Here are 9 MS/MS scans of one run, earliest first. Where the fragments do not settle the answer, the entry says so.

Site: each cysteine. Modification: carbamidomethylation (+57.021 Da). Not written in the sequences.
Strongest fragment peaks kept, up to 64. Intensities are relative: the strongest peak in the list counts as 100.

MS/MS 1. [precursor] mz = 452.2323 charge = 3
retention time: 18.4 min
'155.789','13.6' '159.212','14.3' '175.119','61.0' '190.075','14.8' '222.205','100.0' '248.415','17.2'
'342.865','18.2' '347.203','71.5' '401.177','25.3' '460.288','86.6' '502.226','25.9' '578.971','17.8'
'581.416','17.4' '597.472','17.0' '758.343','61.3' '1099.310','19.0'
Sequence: REN(deam)TQQHITAR (95%)
Order taken from the database: R1-N3, T9-A10
Peak assignments: 175.119 (y(1)), 347.203 (y(3)), 460.288 (y(4)), 401.177 (b(3)), 502.226 (b(4)), 758.343 (b(6))

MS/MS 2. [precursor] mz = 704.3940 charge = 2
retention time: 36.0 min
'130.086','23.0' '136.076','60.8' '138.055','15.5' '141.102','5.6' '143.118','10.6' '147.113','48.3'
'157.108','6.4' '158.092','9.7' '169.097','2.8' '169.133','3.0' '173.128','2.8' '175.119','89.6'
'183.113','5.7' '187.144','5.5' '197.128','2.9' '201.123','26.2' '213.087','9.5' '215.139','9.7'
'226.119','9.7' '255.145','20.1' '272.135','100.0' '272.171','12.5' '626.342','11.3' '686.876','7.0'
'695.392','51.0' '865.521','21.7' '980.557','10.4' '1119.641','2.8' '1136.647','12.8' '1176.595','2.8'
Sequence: RN(deam)RN(deam)VNPVALPR (98%)
Order taken from the database: V5-L10
Peak assignments: 175.119 (y(1)), 272.171 (y(2)), 865.521 (y(8)), 980.557 (y(9)), 1136.647 (y(10)), 626.342 (y(11)++), 272.135 (b(2)), 157.108 (y(1)-H2O), 158.092 (y(1)-NH3), 255.145 (y(2)-NH3), 1119.641 (y(10)-NH3), 695.392 (precursor-H2O++), 169.133 (int PV-CO), 197.128 (int PV)

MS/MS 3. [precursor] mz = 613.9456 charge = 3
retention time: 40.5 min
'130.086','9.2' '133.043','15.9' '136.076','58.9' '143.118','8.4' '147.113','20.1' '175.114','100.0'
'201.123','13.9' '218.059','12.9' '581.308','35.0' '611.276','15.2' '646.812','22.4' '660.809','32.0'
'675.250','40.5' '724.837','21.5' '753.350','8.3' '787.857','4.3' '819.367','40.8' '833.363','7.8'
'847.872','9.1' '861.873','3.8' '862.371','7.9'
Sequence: CQN(deam)RDVRQYVQGCGV (45%); else CQ(deam)NRDVRQYVQGCGV (45%); else CQNRDVRQ(deam)YVQGCGV (5%)
Peak assignments, assuming the first: 675.250 (b(5)), 611.276 (b(9)++), 660.809 (b(10)++), 724.837 (b(11)++), 753.350 (b(12)++), 833.363 (b(13)++), 861.873 (b(14)++), 133.043 (a(1)), 218.059 (int GC), 136.076 (immonium Y), 862.371 (b(14)++ isotope)

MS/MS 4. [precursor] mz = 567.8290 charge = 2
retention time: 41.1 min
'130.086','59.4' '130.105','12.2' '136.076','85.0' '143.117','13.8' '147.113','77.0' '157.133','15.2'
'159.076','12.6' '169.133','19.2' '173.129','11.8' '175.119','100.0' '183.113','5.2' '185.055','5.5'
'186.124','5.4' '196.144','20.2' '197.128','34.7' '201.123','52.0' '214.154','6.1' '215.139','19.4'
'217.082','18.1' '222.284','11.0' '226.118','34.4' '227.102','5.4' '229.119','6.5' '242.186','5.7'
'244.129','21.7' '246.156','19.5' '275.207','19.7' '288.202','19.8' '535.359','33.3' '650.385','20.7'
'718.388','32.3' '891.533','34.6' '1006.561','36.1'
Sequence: KDLQN(deam)FLKK (95%)
Order taken from the database: L3-Q4, F6-L7
Peak assignments: 147.113 (y(1)), 275.207 (y(2)), 535.359 (y(4)), 650.385 (y(5)), 891.533 (y(7)), 1006.561 (y(8)), 244.129 (b(2)), 130.086 (y(1)-NH3), 226.118 (b(2)-H2O), 227.102 (b(2)-NH3)

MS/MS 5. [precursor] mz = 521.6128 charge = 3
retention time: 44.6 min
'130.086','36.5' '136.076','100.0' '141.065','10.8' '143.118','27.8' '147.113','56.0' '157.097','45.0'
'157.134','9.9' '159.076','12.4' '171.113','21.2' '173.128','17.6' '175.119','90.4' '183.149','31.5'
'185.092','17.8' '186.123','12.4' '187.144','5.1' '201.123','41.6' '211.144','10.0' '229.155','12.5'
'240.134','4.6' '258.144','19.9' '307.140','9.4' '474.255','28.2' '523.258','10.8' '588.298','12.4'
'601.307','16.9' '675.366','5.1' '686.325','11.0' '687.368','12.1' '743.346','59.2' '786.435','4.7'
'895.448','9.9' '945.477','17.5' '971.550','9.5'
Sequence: SPLFM(ox)GKVVNPTQ(deam)K (90%)
Order taken from the database: S1-P2, L3-M5, G6-K7, P11-Q13
Peak assignments: 147.113 (y(1)), 474.255 (y(4)), 588.298 (y(5)), 687.368 (y(6)), 786.435 (y(7)), 971.550 (y(9)), 185.092 (b(2)), 130.086 (y(1)-NH3), 258.144 (y(2)-H2O), 157.097 (a(2))

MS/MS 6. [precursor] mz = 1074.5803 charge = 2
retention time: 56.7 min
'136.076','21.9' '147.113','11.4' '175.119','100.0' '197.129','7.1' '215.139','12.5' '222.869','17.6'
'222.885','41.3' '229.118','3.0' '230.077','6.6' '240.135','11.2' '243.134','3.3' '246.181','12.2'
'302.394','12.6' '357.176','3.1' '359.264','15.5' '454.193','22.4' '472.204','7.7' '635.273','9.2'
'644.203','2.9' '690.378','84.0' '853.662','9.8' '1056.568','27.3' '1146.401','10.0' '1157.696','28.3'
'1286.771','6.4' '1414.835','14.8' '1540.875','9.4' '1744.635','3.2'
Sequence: Q(deam)INDYVEKGTQGKIVDLVK (95%)
Order taken from the database: Q1-I2, E7-K8, G9-D16
Peak assignments: 147.113 (y(1)), 246.181 (y(2)), 359.264 (y(3)), 1157.696 (y(11)), 1414.835 (y(13)), 243.134 (b(2)), 357.176 (b(3)), 472.204 (b(4)), 635.273 (b(5)), 454.193 (b(4)-H2O), 215.139 (a(2)), 136.076 (immonium Y)

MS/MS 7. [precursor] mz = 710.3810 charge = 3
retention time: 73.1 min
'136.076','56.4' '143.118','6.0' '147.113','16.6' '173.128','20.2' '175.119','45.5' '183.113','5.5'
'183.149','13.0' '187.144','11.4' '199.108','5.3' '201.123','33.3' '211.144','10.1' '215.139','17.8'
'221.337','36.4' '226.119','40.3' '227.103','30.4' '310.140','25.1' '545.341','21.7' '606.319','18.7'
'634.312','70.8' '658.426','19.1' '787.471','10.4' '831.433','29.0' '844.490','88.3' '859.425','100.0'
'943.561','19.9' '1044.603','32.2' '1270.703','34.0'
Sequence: RFCGLPQPETVGQ(deam)LGTVLR (90%)
Order taken from the database: R1-L5, P6-Q7, P8-E9, G15-L18
Peak assignments: 175.119 (y(1)), 545.341 (y(5)), 658.426 (y(6)), 787.471 (y(7)), 844.490 (y(8)), 943.561 (y(9)), 1044.603 (y(10)), 1270.703 (y(12)), 634.312 (b(5)), 859.425 (b(7)), 606.319 (a(5)), 831.433 (a(7)), 173.128 (int TV-CO), 183.113 (int TV-H2O), 183.149 (int LP-CO), 199.108 (int PE-CO), 201.123 (int TV), 211.144 (int LP), 226.119 (int PQ), 227.103 (int PE)

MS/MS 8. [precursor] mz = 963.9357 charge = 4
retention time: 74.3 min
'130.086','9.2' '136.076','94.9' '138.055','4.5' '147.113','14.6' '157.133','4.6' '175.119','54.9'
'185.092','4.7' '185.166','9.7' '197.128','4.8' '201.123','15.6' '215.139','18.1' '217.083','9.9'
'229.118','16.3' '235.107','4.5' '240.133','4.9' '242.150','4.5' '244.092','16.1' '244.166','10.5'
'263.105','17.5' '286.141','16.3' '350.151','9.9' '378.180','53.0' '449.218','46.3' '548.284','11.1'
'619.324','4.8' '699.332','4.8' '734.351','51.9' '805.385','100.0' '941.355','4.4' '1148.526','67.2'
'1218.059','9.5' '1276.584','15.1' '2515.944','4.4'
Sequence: YWCNDGKTPGAVNACHLSCSALLQDN(deam)IADAVACAK at M+1 (60%); else YWCNDGKTPGAVN(deam)ACHLSCSALLQDN(deam)IADAVACAK (10%); else YWCN(deam)DGKTPGAVNACHLSCSALLQDN(deam)IADAVACAK (10%); else something else (20%)
Peak assignments, assuming the first: 147.113 (y(1)), 378.180 (y(3)), 449.218 (y(4)), 548.284 (y(5)), 619.324 (y(6)), 734.351 (y(7)), 805.385 (y(8)), 1148.526 (y(11)), 1276.584 (y(12)), 350.151 (b(2)), 130.086 (y(1)-NH3), 201.123 (y(2)-NH3), 229.118 (int N(deam)I), 242.150 (int LQ), 244.092 (int QD), 286.141 (int DAV), 136.076 (immonium Y)

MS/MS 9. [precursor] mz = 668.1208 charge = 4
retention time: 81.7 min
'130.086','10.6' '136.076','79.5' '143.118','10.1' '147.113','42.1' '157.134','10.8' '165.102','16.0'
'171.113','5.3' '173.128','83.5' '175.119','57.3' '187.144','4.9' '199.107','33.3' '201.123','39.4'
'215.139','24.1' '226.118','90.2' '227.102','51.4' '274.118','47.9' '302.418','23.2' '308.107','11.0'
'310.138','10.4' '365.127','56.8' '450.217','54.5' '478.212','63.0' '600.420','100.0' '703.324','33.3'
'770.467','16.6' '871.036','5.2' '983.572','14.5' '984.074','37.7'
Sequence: FCGLPQPETVGQLGTVLRN(deam)LKLAR at M+1 (60%); else FCGLPQPETVGQ(deam)LGTVLRNLKLAR at M+1 (15%); else something else (25%)
Peak assignments, assuming the first: 175.119 (y(1)), 600.420 (y(5)), 770.467 (y(14)++), 983.572 (y(18)++), 308.107 (b(2)), 365.127 (b(3)), 478.212 (b(4)), 703.324 (b(6)), 450.217 (a(4)), 984.074 (y(18)++ isotope)

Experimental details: In terms of species, the sample is from Homo sapiens. Sample conditions: material: archaeological dental calculus. Protease: trypsin. The experiment used Q Exactive as its mass spectrometer.